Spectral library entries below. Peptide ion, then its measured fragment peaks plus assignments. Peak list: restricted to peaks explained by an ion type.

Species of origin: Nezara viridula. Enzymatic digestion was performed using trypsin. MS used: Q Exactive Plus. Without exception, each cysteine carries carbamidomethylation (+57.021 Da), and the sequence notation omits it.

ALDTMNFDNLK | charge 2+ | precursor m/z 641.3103
157.133:100 "a2"
1097.491:52 "y9"
185.128:42 "b2"
750.375:38 "y6"
881.412:24 "y7"
982.461:23 "y8"
300.155:16 "b3"
636.333:14 "y5"
489.266:12 "y4"
217.081:12 "int. DT"
374.239:11 "y3"
1079.483:10 "y9-H2O"
401.203:9 "b4"
129.102:7 "y1-H2O"
147.113:7 "y1"
383.192:5 "b4-H2O"
104.053:5 "Imm-M"
229.118:5 "int. LD"
260.196:5 "y2"
189.086:4 "int. DT-CO"
201.124:4 "int. LD-CO"
540.247:4 "y9-H2O(2+)"
733.346:4 "y6-NH3"
130.086:4 "y1-NH3"
540.741:3 "y9-NH3(2+)"
120.081:3 "Imm-F"
377.144:3 "int. NFD"
Match confidence: 0.99

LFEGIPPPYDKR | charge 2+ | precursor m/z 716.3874
872.461:100 "y7"
447.223:19 "b4"
303.214:18 "y2"
261.159:17 "b2"
436.733:17 "y7(2+)"
233.164:14 "a2"
532.311:14 "a5"
136.076:12 "Imm-Y"
120.081:8 "Imm-F"
775.413:7 "y6"
334.139:6 "int. FEG"
175.119:6 "y1"
419.228:6 "a4"
388.207:6 "y6(2+)"
560.305:5 "b5"
300.156:5 "int. EGI"
570.254:5 "int. PPPYD"
678.355:3 "y5"
1042.560:2 "y9"
390.203:2 "b3"
698.349:2 "int. PPPYDK"
277.118:2 "int. FE"
Match confidence: 0.99

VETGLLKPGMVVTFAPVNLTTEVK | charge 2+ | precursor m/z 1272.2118
1802.972:100 "y17"
613.356:30 "b6"
1000.567:28 "y9"
500.271:25 "b5"
1543.858:15 "b15"
1071.606:14 "y10"
472.276:13 "a5"
595.346:13 "b6-H2O"
1319.720:13 "y12"
741.453:11 "b7"
966.034:11 "y18(2+)"
242.186:11 "int. LK"
585.362:10 "a6"
1418.777:8 "y13"
804.438:8 "y7"
1931.053:8 "y18"
1517.846:8 "y14"
1158.157:8 "y22(2+)"
577.318:7 "y5"
385.245:7 "int. TGLL"
272.160:7 "int. TGL"
401.203:6 "int. ETGL"
476.274:6 "y4"
1263.220:6 "precursor-H2O(2+)"
246.182:6 "y2"
482.265:6 "b5-H2O"
984.060:6 "b19(2+)"
311.172:5 "int. PVN"
1218.693:5 "y11"
1224.708:5 "b12"
1472.832:5 "b14"
1125.649:5 "b11"
385.191:4 "int. PGMV"
1026.579:4 "b10"
387.188:4 "b4"
1784.957:4 "y17-H2O"
424.258:4 "int. PVNL"
1022.587:3 "y19(2+)"
1705.926:3 "y16"
1739.952:3 "b17"
690.411:2 "y6"
369.178:2 "b4-H2O"
484.256:2 "int. PGMVV"
Match confidence: 0.99

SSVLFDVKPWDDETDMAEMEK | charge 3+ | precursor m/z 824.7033
256.128:100 "b3-H2O"
1596.618:99 "y13"
274.139:57 "b3"
1043.442:32 "y17(2+)"
376.186:25 "int. LFD"
798.813:23 "y13(2+)"
1099.983:23 "y18(2+)"
738.314:21 "y6"
862.860:19 "y14(2+)"
175.071:19 "b2"
954.387:18 "y8"
853.338:17 "y7"
387.223:17 "b4"
969.905:16 "y16(2+)"
912.393:16 "y15(2+)"
228.170:14 "int. VK"
407.196:14 "y3"
185.164:13 "int. VL-CO"
475.254:12 "int. VLFD"
263.103:12 "int. FD"
607.275:11 "y5"
1313.493:10 "y11"
362.170:10 "int. FDV"
1083.432:9 "y9"
447.260:8 "int. SVLF"
359.228:8 "a4"
536.236:7 "y4"
258.144:7 "y2-H2O"
233.165:7 "int. LF-CO"
1578.600:6 "y13-H2O"
213.159:6 "int. VL"
261.159:6 "int. LF"
649.323:6 "b6"
514.193:5 "int. PWDD"
284.141:5 "int. PW"
490.266:5 "int. FDVK"
1500.569:5 "y12 13C"
187.107:5 "int. SV"
399.164:5 "int. PWD"
1499.561:5 "y12"
276.155:5 "y2"
369.212:5 "b4-H2O"
Match confidence: 0.99